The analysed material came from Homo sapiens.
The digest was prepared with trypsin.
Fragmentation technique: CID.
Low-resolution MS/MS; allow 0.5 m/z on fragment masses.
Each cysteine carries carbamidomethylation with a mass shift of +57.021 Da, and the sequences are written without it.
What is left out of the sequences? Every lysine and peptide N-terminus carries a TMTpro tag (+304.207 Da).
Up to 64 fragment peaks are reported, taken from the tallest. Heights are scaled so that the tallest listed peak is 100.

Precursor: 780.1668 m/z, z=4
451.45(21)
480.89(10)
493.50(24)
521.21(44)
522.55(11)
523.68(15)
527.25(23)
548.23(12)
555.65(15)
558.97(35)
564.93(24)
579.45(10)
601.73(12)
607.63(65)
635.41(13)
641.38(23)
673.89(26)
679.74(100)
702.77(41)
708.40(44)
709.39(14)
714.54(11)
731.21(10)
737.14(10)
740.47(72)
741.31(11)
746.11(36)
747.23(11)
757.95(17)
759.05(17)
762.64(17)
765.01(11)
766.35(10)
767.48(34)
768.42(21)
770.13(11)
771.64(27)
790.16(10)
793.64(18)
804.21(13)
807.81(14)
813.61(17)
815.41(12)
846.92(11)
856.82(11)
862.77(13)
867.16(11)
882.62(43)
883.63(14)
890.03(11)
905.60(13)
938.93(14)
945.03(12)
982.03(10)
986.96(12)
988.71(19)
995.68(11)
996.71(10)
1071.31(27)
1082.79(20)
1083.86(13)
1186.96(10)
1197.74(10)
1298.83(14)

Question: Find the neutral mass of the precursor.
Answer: Neutral mass: 3116.638 Da; formula: (m/z − 1.00728) × 4.

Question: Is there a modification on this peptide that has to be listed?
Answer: No, none to report.

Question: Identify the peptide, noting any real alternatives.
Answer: LFLDHDKTLQTDSIDSFETQR
Estimated probability: 99%

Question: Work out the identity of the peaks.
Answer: 523.68 -> b6(2+), 607.63 -> b10(3+), 679.74 -> b12(3+), 767.48 -> y6, 768.42 -> y6 isotope, 790.16 -> b8(2+), 793.64 -> b4, 846.92 -> b9(2+), 882.62 -> y7, 883.63 -> y7 isotope, 995.68 -> y8, 1082.79 -> y9, 1083.86 -> y9 isotope, 1197.74 -> y10, 1298.83 -> y11